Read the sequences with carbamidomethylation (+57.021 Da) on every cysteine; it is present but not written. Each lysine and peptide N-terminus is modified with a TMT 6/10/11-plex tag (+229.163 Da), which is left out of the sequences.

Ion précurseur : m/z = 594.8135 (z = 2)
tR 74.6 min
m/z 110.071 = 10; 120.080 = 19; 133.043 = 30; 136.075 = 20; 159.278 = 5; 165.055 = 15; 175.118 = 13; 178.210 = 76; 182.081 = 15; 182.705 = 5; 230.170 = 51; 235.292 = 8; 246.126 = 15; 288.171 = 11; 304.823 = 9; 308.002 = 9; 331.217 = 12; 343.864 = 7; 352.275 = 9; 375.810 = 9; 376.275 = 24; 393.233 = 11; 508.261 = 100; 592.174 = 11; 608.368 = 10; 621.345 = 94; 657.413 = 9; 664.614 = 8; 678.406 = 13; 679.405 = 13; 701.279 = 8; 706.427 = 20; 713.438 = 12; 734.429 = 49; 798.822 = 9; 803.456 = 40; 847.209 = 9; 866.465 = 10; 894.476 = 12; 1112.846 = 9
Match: YDLLCLY, 0.99
Calculated mass: 1187.6099 Da; Mass error: +2.1 ppm; Intensity explained: 45%; Bonds covered: 5 of 6; Precursor neutral mass: 1187.612 Da; Residues the ladder does not order: C5-L6
Annotated peaks: 182.081: y1 | 393.233: b1 | 508.261: b2 | 621.345: b3 | 734.429: b4 | 133.043: imm. C(cam) | 136.075: imm. Y | 230.170: cleaved tag

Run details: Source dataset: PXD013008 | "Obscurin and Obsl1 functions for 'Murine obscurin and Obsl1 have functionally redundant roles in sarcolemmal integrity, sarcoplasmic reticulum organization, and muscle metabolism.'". The sample is from Mus musculus. Sample details: run type: fraction series; material: soleus muscle. The enzyme used for digestion was trypsin. Tandem mass spectra were obtained on LTQ Orbitrap Elite by means of HCD fragmentation.